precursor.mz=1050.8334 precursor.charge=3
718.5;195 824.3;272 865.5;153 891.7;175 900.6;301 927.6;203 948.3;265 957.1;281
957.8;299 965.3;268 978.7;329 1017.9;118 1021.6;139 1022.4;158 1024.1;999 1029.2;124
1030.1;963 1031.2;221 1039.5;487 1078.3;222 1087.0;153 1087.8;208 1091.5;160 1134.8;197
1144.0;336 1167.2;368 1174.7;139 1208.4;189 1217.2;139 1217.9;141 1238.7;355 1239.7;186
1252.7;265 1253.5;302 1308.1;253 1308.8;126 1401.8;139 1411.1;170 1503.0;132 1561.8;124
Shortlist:
#1 EELFQGD[Carbamidomethyl]AFHQSDTHIFIIM[Oxidation]GASGDLAK (very low, 10%)
#2 EELFQGDAFHQSDTH[Carbamidomethyl]IFIIM[Oxidation]GASGDLAK (very low, 10%)
#3 EELFQGDAFH[Carbamidomethyl]QSDTHIFIIM[Oxidation]GASGDLAK (very low, 5%)
The peaks do not settle the modification site.
Observed mass: 3149.478 Da
Marked peaks, taking the likeliest candidate:
718.5;195[y8] 824.3;272[unknown] 865.5;153[y9] 891.7;175[b15-H2O^2] 900.6;301[b15^2] 927.6;203[y25^3] 948.3;265[unknown] 957.1;281[b16^2]
957.8;299[unknown] 965.3;268[unknown] 978.7;329[y10] 1017.9;118[unknown] 1021.6;139[b17-H2O^2] 1022.4;158[unknown] 1024.1;999[unknown] 1029.2;124[y19^2]
1030.1;963[unknown] 1031.2;221[unknown] 1039.5;487[unknown] 1078.3;222[b18-H2O^2] 1087.0;153[b18^2] 1087.8;208[unknown] 1091.5;160[y11] 1134.8;197[b19-H2O^2]
1144.0;336[b19^2] 1167.2;368[unknown] 1174.7;139[unknown] 1208.4;189[b20-H2O^2] 1217.2;139[b20^2] 1217.9;141[unknown] 1238.7;355[y12] 1239.7;186[y12 isotope]
1252.7;265[y23^2] 1253.5;302[unknown] 1308.1;253[unknown] 1308.8;126[unknown] 1401.8;139[b25-H2O^2] 1411.1;170[b25^2] 1503.0;132[unknown] 1561.8;124[b13]

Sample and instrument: Material from Homo sapiens was analysed. The HEK293T-expressed variants and wild-type G6PD were grown with or without lysine deacetylase inhibitors, and LC-MS/MS was used to confirm the site-specific acetylation and look for other acetylation sites. The sample: strain: HEK293T; material: Flag-immunopurified G6PD from cells; genotype: G6PD site-specific acetyl-lysine K432; extract: in-gel trypsin digest of G6PD band. Peptides were produced with trypsin as the protease. The instrument in this experiment was LTQ Orbitrap; ions were fragmented by CID. Fragments were measured at unit resolution, so match them within 0.5 m/z.